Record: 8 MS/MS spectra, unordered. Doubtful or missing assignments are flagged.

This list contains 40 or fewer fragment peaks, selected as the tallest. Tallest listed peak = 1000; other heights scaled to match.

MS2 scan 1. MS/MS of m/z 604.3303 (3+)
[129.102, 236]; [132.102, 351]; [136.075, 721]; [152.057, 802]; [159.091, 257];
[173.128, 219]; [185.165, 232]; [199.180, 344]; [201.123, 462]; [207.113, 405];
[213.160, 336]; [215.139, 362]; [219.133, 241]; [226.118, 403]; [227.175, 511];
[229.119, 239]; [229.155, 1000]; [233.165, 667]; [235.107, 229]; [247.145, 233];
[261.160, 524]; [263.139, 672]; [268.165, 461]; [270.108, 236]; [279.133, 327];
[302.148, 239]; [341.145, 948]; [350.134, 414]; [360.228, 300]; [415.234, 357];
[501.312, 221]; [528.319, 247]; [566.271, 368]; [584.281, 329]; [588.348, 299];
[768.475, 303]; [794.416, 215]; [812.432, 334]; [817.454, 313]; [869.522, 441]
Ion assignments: 132.102 is y1 +L, 229.155 is y2 +P, 812.432 is y7, 261.160 is b2 +LF, 794.416 is y7-H2O, 415.234 is b4-H2O, 528.319 is b5-H2O, 233.165 is a2, 341.145 is int. PQD, 584.281 is int. PTFHT
Likeliest peptide: LFATLLPQDPTFHTPL (85%)
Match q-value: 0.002
Neutral mass: 1809.969 Da

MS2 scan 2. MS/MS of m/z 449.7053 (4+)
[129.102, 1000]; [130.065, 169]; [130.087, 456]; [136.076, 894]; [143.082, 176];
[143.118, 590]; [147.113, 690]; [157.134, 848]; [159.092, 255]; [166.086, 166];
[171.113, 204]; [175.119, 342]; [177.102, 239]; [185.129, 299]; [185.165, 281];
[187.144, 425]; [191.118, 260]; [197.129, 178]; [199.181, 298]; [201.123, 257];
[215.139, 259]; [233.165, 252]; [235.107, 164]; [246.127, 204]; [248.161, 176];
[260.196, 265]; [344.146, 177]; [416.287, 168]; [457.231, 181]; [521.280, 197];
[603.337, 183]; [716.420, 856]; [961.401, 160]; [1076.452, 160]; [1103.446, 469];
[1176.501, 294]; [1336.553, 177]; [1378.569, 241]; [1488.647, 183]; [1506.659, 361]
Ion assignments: 147.113 is y1 +K, 248.161 is y2 +T, 521.280 is y4 +C(+57.02)L, 1336.553 is y12, 1506.659 is y14 +GL, 143.082 is b2 +AA, 1103.446 is b11, 129.102 is y1-H2O, 130.087 is y1-NH3, 1488.647 is y14-H2O
Likeliest peptide: AAFGLSEAGFNTAC(+57.02)LTK, carrying a calcium ion in place of two protons (+37.947 Da) at an undetermined site (40%)
Neutral mass: 1794.792 Da

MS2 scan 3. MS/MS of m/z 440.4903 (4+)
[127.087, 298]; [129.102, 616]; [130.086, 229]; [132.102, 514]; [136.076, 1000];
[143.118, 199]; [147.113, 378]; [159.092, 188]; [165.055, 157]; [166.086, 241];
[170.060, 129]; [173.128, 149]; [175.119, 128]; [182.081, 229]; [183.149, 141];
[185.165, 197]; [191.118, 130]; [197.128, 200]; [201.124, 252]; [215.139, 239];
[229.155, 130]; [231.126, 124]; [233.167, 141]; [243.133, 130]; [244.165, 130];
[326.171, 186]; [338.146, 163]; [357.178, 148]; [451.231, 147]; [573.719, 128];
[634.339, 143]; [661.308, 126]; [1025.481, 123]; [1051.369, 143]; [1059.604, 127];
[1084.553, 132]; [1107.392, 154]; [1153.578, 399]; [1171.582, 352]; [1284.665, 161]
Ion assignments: 132.102 is y1 +L, 127.087 is b3 3+ +KHL, 1084.553 is b9, 1171.582 is b10 +S, 1284.665 is b11 +I, 215.139 is y2-H2O, 1153.578 is b10-H2O, 357.178 is int. EIN
Likeliest peptide: KHLEINPDHSIIETL (75%)
Neutral mass: 1757.932 Da

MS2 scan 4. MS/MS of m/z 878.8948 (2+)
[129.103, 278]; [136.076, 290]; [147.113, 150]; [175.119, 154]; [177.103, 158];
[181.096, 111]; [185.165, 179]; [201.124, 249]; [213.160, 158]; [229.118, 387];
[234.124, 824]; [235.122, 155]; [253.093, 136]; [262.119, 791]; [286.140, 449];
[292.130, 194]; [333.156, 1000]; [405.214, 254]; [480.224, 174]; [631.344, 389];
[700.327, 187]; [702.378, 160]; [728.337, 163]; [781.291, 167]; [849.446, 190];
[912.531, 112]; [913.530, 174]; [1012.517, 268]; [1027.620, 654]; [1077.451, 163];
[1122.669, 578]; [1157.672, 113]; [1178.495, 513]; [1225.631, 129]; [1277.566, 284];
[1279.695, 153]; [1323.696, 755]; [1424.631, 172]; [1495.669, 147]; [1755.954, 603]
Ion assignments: 147.113 is y1 +K, 700.327 is y6, 1077.451 is y9 +FDD, 1178.495 is y10 +T, 1277.566 is y11 +V, 1424.631 is y12 +F, 262.119 is b2 +(+57.02)-GF, 333.156 is b3 +A, 480.224 is b4 +F, 129.103 is y1-H2O, 234.124 is a2
Likeliest peptide: (+57.02)-GFAFVTFDDHDSVDK (60%)
Neutral mass: 1755.775 Da

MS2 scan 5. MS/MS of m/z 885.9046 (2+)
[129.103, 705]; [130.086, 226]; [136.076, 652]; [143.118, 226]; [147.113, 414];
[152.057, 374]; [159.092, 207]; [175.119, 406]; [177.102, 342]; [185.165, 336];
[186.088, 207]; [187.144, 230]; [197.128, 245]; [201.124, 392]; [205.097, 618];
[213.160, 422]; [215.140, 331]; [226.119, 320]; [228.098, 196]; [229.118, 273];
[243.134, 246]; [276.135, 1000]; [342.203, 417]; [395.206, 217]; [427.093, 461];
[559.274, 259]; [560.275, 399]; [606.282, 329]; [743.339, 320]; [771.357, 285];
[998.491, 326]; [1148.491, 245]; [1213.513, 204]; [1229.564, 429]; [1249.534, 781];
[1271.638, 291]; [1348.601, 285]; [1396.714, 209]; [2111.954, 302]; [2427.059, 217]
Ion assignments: 147.113 is y1 +K, 771.357 is y6, 1148.491 is y9 +FDD, 1249.534 is y10 +T, 1348.601 is y11 +V, 205.097 is b2 +GF, 276.135 is b3 +A, 129.103 is y1-H2O, 130.086 is y1-NH3, 559.274 is y5-H2O, 177.102 is a2
Likeliest peptide: GFAFVTFDDH(+57.02)DTVDK (60%); GFAFVTFDDHD(+57.02)TVDK (5%); GFAFVTFDDHDTVD(+57.02)K (5%)
Localization is not certain.
Neutral mass: 1769.795 Da

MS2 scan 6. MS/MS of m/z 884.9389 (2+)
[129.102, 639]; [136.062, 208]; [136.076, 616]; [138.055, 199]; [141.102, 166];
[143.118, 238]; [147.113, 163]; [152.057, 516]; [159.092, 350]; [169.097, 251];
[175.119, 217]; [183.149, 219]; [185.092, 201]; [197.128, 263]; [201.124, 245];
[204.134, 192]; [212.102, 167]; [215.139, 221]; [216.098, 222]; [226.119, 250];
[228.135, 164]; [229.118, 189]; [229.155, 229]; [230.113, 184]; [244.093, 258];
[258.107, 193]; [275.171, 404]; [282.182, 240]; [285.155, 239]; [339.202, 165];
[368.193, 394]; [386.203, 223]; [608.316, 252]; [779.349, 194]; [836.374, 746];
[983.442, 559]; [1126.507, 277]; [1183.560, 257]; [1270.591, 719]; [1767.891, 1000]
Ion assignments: 204.134 is y1 +K(+57.02), 275.171 is y2 +A, 779.349 is y8, 836.374 is y9 +G, 983.442 is y10 +F, 1183.560 is y12 +SL, 1270.591 is y13 +S, 285.155 is b3 +LGN, 386.203 is b4 +T, 368.193 is b4-H2O, 143.118 is a2, 216.098 is int. GGT
Likeliest peptide: LGNTISSLFGGGTSSDAK(+57.02) (15%); LGNTISSLFGGGTSSD(+57.02)AK (10%)
Localization is not certain.
Neutral mass: 1767.863 Da

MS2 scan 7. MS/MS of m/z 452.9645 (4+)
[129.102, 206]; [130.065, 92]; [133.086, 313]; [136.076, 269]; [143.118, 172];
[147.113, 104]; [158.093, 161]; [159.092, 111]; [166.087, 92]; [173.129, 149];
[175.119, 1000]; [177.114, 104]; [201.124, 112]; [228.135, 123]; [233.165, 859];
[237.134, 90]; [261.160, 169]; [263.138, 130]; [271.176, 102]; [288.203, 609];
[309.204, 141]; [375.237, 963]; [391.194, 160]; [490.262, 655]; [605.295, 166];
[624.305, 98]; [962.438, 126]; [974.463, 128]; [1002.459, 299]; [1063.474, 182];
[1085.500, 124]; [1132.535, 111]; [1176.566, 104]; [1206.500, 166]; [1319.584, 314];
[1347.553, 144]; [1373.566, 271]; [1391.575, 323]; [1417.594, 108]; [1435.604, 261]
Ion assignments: 175.119 is y1 +R, 288.203 is y2 +L, 375.237 is y3 +S, 490.262 is y4 +D, 605.295 is y5 +D, 1435.604 is y13, 261.160 is b2 +LF, 1002.459 is b9, 1319.584 is b12 +TTD, 158.093 is y1-NH3, 271.176 is y2-NH3, 1417.594 is y13-H2O, 1085.500 is b10-H2O, 233.165 is a2, 974.463 is a9, 173.129 is int. LS-CO, 201.124 is int. LS, 228.135 is int. IGG
Likeliest peptide: LFIGGLSFETTDDSLR plus a calcium ion in place of two protons (+37.947 Da), site not determined (90%)
Neutral mass: 1807.829 Da

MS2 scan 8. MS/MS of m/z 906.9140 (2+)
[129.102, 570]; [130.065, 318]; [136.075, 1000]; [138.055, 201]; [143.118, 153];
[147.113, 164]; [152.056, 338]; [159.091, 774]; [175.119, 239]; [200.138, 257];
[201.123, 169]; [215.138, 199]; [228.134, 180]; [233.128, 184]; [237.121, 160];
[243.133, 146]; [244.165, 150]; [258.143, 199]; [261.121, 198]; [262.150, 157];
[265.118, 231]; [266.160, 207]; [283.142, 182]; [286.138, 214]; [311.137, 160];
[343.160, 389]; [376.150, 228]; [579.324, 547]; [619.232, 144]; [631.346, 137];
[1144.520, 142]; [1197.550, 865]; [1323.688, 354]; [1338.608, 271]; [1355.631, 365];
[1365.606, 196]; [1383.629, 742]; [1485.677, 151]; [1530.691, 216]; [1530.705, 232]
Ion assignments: 266.160 is b2 +HK, 579.324 is b5 +ELA, 1197.550 is b10, 1383.629 is b11 +W, 1530.705 is b12 +F, 265.118 is y2-H2O, 1365.606 is b11-H2O, 1355.631 is a11, 215.138 is int. EL-CO, 233.128 is int. PY-CO, 243.133 is int. EL, 258.143 is int. KE, 261.121 is int. PY, 283.142 is int. FY-CO, 311.137 is int. FY, 376.150 is int. PYD, 619.232 is int. PYDEN, 136.075 is Imm-Y, 159.091 is Imm-W
Likeliest peptide: HKELAPYDENWFYT (75%)
Neutral mass: 1811.813 Da

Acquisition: The sample under study is from Mus musculus. The study asks how deficiency of insulin-degrading enzyme (IDE) affects protein homeostasis and the unfolded protein response in pancreatic beta cells. Islets from three IDE knockout and three wild-type non-obese diabetic (NOD) mice were compared by label-free proteomics, each sample injected three times. Proteins were cut into peptides with trypsin. Measured on timsTOF. Where isotope peaks gave a fragment's charge, it was converted to its singly charged m/z.